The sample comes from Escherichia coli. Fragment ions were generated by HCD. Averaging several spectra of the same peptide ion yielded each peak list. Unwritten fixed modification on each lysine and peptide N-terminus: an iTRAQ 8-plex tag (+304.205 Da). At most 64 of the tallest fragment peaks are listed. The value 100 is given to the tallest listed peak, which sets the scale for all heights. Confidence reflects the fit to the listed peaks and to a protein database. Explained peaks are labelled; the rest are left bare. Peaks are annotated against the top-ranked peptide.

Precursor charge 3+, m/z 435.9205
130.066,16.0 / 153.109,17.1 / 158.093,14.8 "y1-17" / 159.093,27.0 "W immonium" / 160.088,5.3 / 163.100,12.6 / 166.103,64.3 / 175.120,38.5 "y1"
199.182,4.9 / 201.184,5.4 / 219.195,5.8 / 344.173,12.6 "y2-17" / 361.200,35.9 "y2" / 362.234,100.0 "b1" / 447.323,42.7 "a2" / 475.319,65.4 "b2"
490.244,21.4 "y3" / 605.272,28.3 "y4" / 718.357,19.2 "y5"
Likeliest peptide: GLLLDEWR (prob. 0.99)
Modifications: only the fixed ones; Share of listed intensity explained: 76%; Backbone bonds with an ion: 7 of 7; Residues the ladder does not order: none